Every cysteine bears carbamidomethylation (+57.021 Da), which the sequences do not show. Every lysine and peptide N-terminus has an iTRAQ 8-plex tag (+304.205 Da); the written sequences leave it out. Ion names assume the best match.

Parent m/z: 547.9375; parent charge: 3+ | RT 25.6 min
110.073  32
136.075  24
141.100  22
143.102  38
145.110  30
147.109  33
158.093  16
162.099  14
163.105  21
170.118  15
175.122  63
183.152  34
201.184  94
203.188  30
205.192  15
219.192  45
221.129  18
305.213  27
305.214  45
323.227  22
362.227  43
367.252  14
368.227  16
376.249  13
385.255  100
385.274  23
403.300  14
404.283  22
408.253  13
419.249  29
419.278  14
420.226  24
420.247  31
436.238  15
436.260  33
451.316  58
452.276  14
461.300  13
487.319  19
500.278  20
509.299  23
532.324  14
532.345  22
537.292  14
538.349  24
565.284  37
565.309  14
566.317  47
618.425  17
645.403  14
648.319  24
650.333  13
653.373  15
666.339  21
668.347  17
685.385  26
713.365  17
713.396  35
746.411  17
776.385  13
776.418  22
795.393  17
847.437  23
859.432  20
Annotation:
175.122  y1 +R
385.255  y3 +PI
500.278  y4 +D
776.385  y6 +EF
847.437  y7 +A
436.260  b1 +M
666.339  b3 +ET
795.393  b4 +E
158.093  y1-NH3
368.227  y3-NH3
408.253  a1
537.292  a2
305.213  cleaved tag
Likeliest peptide: METEAEFDPIR
Confidence in the match: 0.99
Alternative assignments: none found
Modifications: only the fixed ones; Chemical formula: C64[13C]7H112N17[15N]O24S; Calculated mass: 1640.8023 Da; Precursor mass error: -7.1 ppm; Intensity explained: 22%; Cleavages seen: 7 of 10; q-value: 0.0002; Order not shown by the fragments: E2-T3, E6-F7, P9-I10

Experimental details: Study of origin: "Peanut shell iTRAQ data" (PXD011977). The sample was taken from Arachis hypogaea. The digesting enzyme was trypsin. What were the spectra measured on? TripleTOF 5600.